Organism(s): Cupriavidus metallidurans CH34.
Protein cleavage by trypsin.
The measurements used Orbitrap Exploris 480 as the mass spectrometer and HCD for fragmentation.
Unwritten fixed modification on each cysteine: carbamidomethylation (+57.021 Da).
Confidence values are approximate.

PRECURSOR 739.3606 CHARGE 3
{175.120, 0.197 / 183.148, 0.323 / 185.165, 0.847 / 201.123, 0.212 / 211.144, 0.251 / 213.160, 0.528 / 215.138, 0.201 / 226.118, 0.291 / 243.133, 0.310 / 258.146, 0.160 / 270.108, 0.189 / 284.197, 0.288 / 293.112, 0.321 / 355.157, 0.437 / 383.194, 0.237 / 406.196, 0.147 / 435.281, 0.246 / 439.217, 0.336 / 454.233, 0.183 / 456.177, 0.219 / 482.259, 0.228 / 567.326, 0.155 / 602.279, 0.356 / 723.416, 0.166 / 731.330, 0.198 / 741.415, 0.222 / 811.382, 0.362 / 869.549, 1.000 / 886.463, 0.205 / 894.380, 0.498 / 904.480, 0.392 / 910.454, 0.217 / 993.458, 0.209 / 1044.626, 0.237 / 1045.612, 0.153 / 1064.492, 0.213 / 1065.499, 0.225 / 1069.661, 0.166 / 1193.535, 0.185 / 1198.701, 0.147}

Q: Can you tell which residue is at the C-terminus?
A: Lysine, symbol K.

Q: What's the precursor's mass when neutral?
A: 2215.060 Da, which is the difference m/z − 1.00728 multiplied by 3.

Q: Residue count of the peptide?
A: 18 residues in total.

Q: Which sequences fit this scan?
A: IVDEPQEVLEAVYEYYEK
Probability: 99%
Close rivals: n/a

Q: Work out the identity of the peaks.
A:
439.217: y3 +YEK
602.279: y4 +Y
731.330: y5 +E
894.380: y6 +Y
993.458: y7 +V
1064.492: y8 +A
1193.535: y9 +E
213.160: b2 +IV
811.382: b7
910.454: b8 +V
258.146: y2-H2O
185.165: a2
454.233: internal PQEV
456.177: internal YEY
1065.499: y8 13C

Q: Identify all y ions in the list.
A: y3, y4, y5, y6, y7, y8 and y9.

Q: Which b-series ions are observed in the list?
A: b2, b7 and b8.

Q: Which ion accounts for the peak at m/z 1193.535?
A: m/z 1193.535 is assigned as y9, that is, the last 9 residues (EAVYEYYEK), charge 1+.